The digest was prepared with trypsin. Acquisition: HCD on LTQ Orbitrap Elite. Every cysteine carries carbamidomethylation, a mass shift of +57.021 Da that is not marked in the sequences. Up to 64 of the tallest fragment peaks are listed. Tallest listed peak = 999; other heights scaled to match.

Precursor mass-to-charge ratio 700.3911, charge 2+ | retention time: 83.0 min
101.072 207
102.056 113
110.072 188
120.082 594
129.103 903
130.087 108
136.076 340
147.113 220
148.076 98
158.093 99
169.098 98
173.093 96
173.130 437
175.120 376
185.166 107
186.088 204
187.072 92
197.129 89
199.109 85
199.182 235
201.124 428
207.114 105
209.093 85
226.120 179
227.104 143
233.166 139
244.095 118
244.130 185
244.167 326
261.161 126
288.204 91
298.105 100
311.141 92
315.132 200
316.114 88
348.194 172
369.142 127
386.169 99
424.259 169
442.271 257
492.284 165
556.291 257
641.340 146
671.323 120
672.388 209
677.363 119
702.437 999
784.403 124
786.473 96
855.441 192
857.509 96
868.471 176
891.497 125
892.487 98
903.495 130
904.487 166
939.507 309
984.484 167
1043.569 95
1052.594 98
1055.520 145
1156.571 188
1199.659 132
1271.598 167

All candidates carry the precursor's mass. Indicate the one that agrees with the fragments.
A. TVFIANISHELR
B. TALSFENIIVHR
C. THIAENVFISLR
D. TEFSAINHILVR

Which one? A, TVFIANISHELR. Matching b and y ions: 9 for A, 2 for B, 2 for C and 1 for D.

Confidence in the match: confident, 99%
Fragment matches: 102.056 = imm(E); 110.072 = imm(H); 120.082 = imm(F); 158.093 = y1-NH3; 173.130 = a2; 175.120 = y1; 201.124 = b2; 288.204 = y2; 348.194 = b3; 641.340 = y5; 868.471 = y7; 939.507 = y8; 1052.594 = y9; 1199.659 = y10